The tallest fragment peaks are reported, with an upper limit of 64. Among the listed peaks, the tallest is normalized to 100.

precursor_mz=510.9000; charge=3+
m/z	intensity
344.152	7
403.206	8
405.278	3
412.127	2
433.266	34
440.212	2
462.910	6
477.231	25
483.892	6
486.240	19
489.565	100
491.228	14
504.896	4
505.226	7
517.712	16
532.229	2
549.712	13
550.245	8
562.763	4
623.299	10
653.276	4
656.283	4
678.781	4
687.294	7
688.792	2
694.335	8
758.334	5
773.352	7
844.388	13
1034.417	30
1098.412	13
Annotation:
403.21 y4
550.25 y5 +M[Oxidation]
687.29 y6 +H
344.15 y6++
758.33 y7 +A
1098.41 y9 +PY[Phospho]
549.71 y9++
433.27 b1 +[TMTpro]-Q
773.35 b3 +PY[Phospho]
844.39 b4 +A
491.23 b5++ +H
678.78 b9++
486.24 y5-CH4SO
623.30 y6-CH4SO
694.34 y7-CH4SO
1034.42 y9-CH4SO
517.71 y9-CH4SO++
405.28 a1
489.57 precursor-CH4SO+++
504.90 precursor-H2O+++
505.23 precursor-NH3+++
412.13 internal PY[Phospho]A
Rank 1: [TMTpro]-QPY[Phospho]AHM[Oxidation]NGGR
Certainty: almost certain
Modified residues: a TMTpro tag on the N-terminus, phosphorylation on Y3 and oxidation on M6 | Explained intensity: 86% | Cleavages seen: 6 of 9 | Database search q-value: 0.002 | Residues the ladder does not order: P2-Y3, N7-G9

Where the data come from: Species of origin: Homo sapiens. The study examines how non-small cell lung cancer cells acquire resistance to the KRAS G12C inhibitor AMG510 (sotorasib). Parental and AMG510-resistant H358 cells, each untreated or treated with AMG510 in triplicate, were multiplexed with TMT. They were profiled for protein expression, global phosphorylation (IMAC) and tyrosine phosphorylation. Urea lysis, reduction/alkylation, trypsin digestion, TMTpro labelling; pTyr immunoprecipitation or high-pH reversed-phase fractionation with IMAC phosphopeptide enrichment; nanoLC-MS/MS on a Q Exactive HF-X, top-20 DDA. Sample details: strain: NCI-H358; material: cells; mixed: parental and AMG510-resistant cells, untreated or AMG510-treated, 3 replicates each. Digestion protease: trypsin.